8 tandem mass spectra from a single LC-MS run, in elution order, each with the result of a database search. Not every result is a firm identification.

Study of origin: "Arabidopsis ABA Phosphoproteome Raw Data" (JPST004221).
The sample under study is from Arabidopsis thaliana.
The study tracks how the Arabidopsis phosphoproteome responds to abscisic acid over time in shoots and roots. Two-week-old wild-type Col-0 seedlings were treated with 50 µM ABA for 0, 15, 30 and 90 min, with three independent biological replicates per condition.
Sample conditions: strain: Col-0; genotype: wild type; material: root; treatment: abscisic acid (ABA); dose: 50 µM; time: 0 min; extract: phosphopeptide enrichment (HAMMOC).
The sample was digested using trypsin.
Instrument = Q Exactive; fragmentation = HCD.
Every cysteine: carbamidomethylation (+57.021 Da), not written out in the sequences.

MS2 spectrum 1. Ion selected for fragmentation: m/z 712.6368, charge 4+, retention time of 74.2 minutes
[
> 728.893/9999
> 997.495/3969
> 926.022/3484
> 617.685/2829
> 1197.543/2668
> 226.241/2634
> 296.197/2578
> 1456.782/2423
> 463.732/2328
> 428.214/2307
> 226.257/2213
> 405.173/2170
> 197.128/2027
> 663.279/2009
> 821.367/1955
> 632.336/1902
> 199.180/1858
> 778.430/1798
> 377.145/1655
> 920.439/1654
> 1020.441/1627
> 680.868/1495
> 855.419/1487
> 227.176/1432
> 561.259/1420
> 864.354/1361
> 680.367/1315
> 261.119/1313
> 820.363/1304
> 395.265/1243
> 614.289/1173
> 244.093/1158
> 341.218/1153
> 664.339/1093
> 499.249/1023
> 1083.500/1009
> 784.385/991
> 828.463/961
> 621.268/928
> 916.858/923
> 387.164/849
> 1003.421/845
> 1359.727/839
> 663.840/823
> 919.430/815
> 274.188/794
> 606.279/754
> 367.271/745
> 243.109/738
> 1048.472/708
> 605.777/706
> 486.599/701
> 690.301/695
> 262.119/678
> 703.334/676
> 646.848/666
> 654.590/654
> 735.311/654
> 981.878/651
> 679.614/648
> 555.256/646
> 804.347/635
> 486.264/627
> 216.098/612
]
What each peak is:
m/z 216.098: internal GSA
m/z 296.197: internal PVV
m/z 395.265: internal PVVV
m/z 428.214: b9^2
m/z 463.732: b10^2
m/z 486.264: y13^3
m/z 486.599: y13^3+i
m/z 499.249: b11^2
m/z 617.685: y17^3
m/z 646.848: b14^2
m/z 680.367: y12^2
m/z 680.868: y12^2+i
m/z 728.893: y13^2
m/z 778.430: y14^2
m/z 784.385: b8
m/z 855.419: b9
m/z 926.022: y17^2
m/z 997.495: b11
m/z 1359.727: y12
m/z 1456.782: y13
Assignment: KPEDGSAVAAAPVVVPPPVEEAHPVEKK (confidence 0.90)
Species: Arabidopsis thaliana; Precursor neutral mass: 2846.518 Da

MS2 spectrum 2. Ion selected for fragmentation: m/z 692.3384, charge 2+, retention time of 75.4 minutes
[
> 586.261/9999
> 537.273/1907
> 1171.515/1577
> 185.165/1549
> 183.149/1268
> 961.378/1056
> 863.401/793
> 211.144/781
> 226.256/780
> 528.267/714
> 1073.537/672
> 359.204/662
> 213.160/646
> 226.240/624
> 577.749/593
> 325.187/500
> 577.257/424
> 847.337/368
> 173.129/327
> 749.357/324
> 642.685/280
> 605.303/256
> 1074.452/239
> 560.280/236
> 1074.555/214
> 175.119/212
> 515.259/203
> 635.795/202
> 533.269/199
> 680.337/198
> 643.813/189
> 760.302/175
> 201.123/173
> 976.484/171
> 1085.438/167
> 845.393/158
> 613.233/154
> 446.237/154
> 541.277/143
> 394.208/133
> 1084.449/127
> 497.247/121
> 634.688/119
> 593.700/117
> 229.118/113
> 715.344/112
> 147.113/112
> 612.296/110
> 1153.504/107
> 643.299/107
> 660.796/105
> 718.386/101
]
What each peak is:
m/z 175.119: y1
m/z 183.149: internal PL-CO
m/z 185.165: a2
m/z 211.144: internal PL
m/z 213.160: b2
m/z 325.187: internal PLN
m/z 359.204: y3
m/z 446.237: y4
m/z 515.259: y5-H2O
m/z 533.269: y5
m/z 537.273: y10-H3PO4^2
m/z 577.257: y10-H2O^2
m/z 577.749: y10-NH3^2
m/z 586.261: y10^2
m/z 635.795: y11^2
m/z 680.337: y6
m/z 749.357: y7-H3PO4
m/z 847.337: y7
m/z 863.401: y8-H3PO4
m/z 961.378: y8
m/z 976.484: y9-H3PO4
m/z 1073.537: y10-H3PO4
m/z 1074.452: y9
m/z 1153.504: y10-H2O
m/z 1171.515: y10
Assignment: LVPLNS[Phospho]FSSPSR (confidence 0.45); else LVPLNSFS[Phospho]SPSR (confidence 0.45); else LVPLNSFSS[Phospho]PSR (confidence 0.05)
Precursor neutral mass: 1382.662 Da

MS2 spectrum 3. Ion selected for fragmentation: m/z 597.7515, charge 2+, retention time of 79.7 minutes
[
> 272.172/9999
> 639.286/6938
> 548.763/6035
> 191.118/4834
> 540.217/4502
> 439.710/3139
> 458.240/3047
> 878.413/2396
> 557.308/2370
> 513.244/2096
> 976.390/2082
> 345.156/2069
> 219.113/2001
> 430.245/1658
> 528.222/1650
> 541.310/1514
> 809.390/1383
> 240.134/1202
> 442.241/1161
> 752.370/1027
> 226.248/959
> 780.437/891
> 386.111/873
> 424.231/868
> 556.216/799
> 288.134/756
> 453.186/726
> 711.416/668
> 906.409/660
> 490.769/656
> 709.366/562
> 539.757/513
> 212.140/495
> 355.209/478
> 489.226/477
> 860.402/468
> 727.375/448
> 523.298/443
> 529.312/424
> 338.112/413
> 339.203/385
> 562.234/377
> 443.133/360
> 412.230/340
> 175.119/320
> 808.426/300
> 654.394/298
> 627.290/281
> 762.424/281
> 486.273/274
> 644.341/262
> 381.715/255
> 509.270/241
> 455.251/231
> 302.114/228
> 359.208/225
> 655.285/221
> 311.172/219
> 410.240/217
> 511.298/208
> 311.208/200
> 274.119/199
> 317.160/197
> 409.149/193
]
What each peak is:
m/z 175.119: y1
m/z 191.118: a2
m/z 219.113: b2
m/z 272.172: y2
m/z 288.134: b3-H3PO4
m/z 338.112: internal S[Phospho]GL
m/z 345.156: b4-H3PO4
m/z 355.209: y3-H3PO4
m/z 386.111: b3
m/z 439.710: y8-H3PO4^2
m/z 442.241: y4-H3PO4
m/z 443.133: b4
m/z 453.186: y3
m/z 458.240: b5-H3PO4
m/z 513.244: y9-H3PO4^2
m/z 528.222: a5
m/z 540.217: y4
m/z 541.310: y5-H3PO4
m/z 548.763: parent-H3PO4^2
m/z 556.216: b5
m/z 557.308: b6-H3PO4
m/z 562.234: y9^2
m/z 627.290: a6
m/z 639.286: y5
m/z 644.341: b7-H3PO4
m/z 654.394: y6-H3PO4
m/z 655.285: b6
m/z 711.416: y7-H3PO4
m/z 752.370: y6
m/z 809.390: y7
m/z 878.413: y8-H3PO4
m/z 976.390: y8
Assignment: AFS[Phospho]GLVST[Phospho]PR (confidence 0.99)
Precursor neutral mass: 1193.488 Da

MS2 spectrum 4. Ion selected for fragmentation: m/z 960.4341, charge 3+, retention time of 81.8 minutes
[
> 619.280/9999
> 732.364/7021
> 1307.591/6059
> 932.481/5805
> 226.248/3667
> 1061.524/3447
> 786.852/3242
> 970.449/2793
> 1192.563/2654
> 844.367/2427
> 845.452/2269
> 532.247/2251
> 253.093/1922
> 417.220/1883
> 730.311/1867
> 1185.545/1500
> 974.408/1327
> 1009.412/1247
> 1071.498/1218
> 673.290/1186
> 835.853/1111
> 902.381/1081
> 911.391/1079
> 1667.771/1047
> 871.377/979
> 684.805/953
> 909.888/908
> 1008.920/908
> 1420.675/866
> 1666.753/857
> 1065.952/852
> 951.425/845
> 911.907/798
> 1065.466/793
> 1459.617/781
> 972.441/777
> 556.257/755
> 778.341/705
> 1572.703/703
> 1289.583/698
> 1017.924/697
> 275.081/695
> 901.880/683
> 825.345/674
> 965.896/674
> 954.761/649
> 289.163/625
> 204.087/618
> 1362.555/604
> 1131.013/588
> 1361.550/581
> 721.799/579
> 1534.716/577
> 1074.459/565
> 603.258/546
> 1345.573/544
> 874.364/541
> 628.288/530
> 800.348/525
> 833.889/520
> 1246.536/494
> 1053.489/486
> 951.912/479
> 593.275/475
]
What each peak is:
m/z 275.081: internal NC
m/z 289.163: y2
m/z 417.220: y3
m/z 532.247: y4
m/z 556.257: b5
m/z 593.275: b11^2
m/z 619.280: y5
m/z 673.290: b12^2
m/z 721.799: b13-NH3^2
m/z 730.311: b13^2
m/z 732.364: y6
m/z 778.341: b14-NH3^2
m/z 786.852: b14^2
m/z 800.348: b7
m/z 835.853: b15-NH3^2
m/z 844.367: b15^2
m/z 845.452: y7
m/z 871.377: b8
m/z 909.888: b16^2
m/z 932.481: y8
m/z 954.761: parent-NH3^3
m/z 965.896: b17-NH3^2
m/z 970.449: b9
m/z 974.408: b17^2
m/z 1008.920: b18-H2O^2
m/z 1009.412: b18-NH3^2
m/z 1017.924: b18^2
m/z 1053.489: b10-H2O
m/z 1061.524: y9
m/z 1065.466: b19-H2O^2
m/z 1065.952: b19-NH3^2
m/z 1071.498: b10
m/z 1074.459: b19^2
m/z 1131.013: b20^2
m/z 1185.545: b11
m/z 1192.563: y10
m/z 1289.583: y11-H2O
m/z 1307.591: y11
m/z 1345.573: b12
m/z 1420.675: y12
m/z 1459.617: b13
m/z 1534.716: y13
m/z 1572.703: b14
Assignment: VAM[Oxidation]THPM[Oxidation]AVTNCNIDMESLISDQNR (confidence 0.99)
Species: Arabidopsis thaliana; Precursor neutral mass: 2878.280 Da

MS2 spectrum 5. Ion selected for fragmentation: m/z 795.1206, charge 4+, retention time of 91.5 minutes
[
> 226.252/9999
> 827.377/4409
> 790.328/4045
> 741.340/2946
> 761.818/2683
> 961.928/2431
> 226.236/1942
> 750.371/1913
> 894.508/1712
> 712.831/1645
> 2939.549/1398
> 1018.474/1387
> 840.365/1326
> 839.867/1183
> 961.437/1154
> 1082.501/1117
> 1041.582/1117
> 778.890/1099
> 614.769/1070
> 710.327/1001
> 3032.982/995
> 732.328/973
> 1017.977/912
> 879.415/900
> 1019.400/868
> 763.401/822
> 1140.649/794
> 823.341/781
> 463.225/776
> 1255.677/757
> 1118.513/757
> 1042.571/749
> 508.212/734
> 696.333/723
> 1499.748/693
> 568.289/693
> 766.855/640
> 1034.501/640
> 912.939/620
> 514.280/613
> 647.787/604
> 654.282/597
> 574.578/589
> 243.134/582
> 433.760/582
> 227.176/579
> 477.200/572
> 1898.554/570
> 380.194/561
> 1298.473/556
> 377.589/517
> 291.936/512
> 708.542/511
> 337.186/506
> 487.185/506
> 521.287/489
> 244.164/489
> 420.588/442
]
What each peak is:
m/z 227.176: b2
m/z 463.225: y4
m/z 477.200: internal FVDD
m/z 508.212: y14^3
m/z 521.287: b9^2
m/z 614.769: y12-H3PO4^2
m/z 712.831: y14-H3PO4^2
m/z 741.340: y15-H3PO4^2
m/z 750.371: b13^2
m/z 761.818: y14^2
m/z 766.855: y28^4
m/z 790.328: y15^2
m/z 827.377: y23^3
m/z 839.867: y16^2
m/z 840.365: y16^2+i
m/z 894.508: b8
m/z 1019.400: y19^2
m/z 1041.582: b9
m/z 1140.649: b10
m/z 1255.677: b11
m/z 1499.748: b13
Assignment: LLAERDPVFVDDEVGPVGS[Phospho]THGQTDSSNR (confidence 0.35); else LLAERDPVFVDDEVGPVGSTHGQT[Phospho]DSSNR (confidence 0.25); else LLAERDPVFVDDEVGPVGST[Phospho]HGQTDSSNR (confidence 0.15); else LLAERDPVFVDDEVGPVGSTHGQTDSS[Phospho]NR (confidence 0.05)
Species: Arabidopsis thaliana; Precursor neutral mass: 3176.453 Da

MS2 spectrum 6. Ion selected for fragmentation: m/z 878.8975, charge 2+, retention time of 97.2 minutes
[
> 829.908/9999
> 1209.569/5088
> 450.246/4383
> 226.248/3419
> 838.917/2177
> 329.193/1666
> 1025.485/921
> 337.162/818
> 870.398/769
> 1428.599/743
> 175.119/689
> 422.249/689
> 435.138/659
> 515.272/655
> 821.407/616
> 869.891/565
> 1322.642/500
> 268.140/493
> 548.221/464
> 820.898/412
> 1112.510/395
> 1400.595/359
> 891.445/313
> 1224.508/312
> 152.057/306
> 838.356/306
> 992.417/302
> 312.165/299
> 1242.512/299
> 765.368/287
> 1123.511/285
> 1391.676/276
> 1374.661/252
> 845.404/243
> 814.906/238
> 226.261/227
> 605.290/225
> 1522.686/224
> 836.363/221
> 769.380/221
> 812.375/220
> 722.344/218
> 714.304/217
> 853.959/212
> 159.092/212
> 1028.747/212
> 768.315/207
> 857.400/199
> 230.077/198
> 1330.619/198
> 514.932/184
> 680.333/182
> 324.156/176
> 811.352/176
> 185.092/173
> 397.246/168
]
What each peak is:
m/z 159.092: immonium W
m/z 175.119: y1
m/z 185.092: internal PS
m/z 268.140: b2
m/z 312.165: y3-NH3
m/z 329.193: y3
m/z 337.162: b3-H3PO4
m/z 435.138: b3
m/z 450.246: b4-H3PO4
m/z 515.272: y4
m/z 548.221: b4
m/z 605.290: y10^2
m/z 714.304: b6-H2O
m/z 765.368: y6
m/z 811.352: b7-H2O
m/z 829.908: parent-H3PO4^2
m/z 869.891: parent-H2O^2
m/z 870.398: parent-H2O^2+i
m/z 992.417: b8
m/z 1025.485: y8
m/z 1112.510: y9
m/z 1209.569: y10
m/z 1224.508: b10-H2O
m/z 1242.512: b10
m/z 1322.642: y11
m/z 1330.619: b11-H3PO4
m/z 1391.676: y12-H3PO4
m/z 1400.595: a11
m/z 1428.599: b11
Assignment: [Gln->pyro-Glu]-QRS[Phospho]IPSPYSYWPGR (confidence 0.99)
Precursor neutral mass: 1755.780 Da

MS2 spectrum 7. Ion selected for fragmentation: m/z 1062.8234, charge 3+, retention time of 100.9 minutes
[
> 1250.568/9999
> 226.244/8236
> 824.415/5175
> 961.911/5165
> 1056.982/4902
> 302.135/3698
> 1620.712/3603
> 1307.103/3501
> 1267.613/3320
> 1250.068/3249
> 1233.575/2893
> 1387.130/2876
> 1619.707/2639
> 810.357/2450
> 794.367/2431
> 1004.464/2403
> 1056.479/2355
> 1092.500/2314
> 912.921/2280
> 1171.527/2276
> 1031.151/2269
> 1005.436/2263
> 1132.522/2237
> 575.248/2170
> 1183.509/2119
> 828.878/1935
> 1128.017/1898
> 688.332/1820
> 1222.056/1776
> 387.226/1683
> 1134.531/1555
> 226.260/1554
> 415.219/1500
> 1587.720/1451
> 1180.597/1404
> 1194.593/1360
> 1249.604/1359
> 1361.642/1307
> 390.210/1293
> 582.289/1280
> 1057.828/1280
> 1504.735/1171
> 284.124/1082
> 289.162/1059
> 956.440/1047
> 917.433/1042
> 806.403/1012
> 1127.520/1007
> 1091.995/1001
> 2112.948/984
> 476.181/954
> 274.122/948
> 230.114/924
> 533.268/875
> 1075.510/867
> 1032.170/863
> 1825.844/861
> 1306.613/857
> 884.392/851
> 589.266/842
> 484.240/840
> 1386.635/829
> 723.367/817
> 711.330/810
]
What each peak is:
m/z 230.114: internal SAA
m/z 284.124: b3-H2O
m/z 302.135: b3
m/z 387.226: a4
m/z 415.219: b4
m/z 476.181: internal SDIC
m/z 533.268: y5
m/z 575.248: b5
m/z 688.332: b6
m/z 810.357: y14^2
m/z 1004.464: b10
m/z 1056.479: y18^2
m/z 1056.982: y18^2+i
m/z 1075.510: b11
m/z 1091.995: y19^2
m/z 1092.500: y19^2+i
m/z 1127.520: y20^2
m/z 1128.017: y20^2+i
m/z 1250.068: y23^2
m/z 1306.613: y24^2
m/z 1386.635: y25^2
m/z 1619.707: y14
m/z 1620.712: y14+i
Assignment: VSDICIGTSAAPTFFPPHYFSNEDSQGNK (confidence 0.90)
Precursor neutral mass: 3185.448 Da

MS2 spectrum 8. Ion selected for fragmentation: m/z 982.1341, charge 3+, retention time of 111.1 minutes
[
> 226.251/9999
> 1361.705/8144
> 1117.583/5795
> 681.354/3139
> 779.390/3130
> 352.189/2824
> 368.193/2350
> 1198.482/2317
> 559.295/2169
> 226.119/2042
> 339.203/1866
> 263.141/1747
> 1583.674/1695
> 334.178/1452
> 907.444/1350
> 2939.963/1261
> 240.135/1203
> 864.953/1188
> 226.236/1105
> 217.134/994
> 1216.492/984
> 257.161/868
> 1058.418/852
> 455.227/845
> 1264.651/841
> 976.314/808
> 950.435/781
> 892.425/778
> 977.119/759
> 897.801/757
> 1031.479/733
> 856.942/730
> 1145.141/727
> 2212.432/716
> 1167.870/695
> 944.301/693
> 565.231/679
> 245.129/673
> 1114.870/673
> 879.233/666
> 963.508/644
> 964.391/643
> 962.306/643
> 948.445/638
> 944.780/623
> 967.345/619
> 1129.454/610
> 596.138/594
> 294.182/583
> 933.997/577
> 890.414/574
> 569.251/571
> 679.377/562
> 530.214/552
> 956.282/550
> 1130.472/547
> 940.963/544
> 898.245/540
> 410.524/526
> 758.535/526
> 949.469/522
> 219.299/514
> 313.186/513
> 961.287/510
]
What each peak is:
m/z 217.134: internal PF-CO
m/z 226.119: internal QP
m/z 240.135: internal PAA
m/z 245.129: internal PF
m/z 339.203: internal PIQ
m/z 368.193: internal PAAQ
m/z 559.295: y9^2
m/z 569.251: y4
m/z 681.354: y11^2
m/z 779.390: y6
m/z 864.953: y15^2
m/z 890.414: y7-NH3
m/z 907.444: y7
m/z 949.469: parent-H3PO4^3
m/z 1031.479: b11-H3PO4
m/z 1058.418: b10
m/z 1117.583: y9
m/z 1129.454: b11
m/z 1198.482: b12-H2O
m/z 1216.492: b12
m/z 1264.651: y10
m/z 1361.705: y11
m/z 1583.674: b16
Assignment: APSFS[Phospho]STSNVASPAAQPFPIQPISFCR (confidence 0.25); else APS[Phospho]FSSTSNVASPAAQPFPIQPISFCR (confidence 0.25); else APSFSS[Phospho]TSNVASPAAQPFPIQPISFCR (confidence 0.20); else APSFSSTS[Phospho]NVASPAAQPFPIQPISFCR (confidence 0.10)
Precursor neutral mass: 2943.380 Da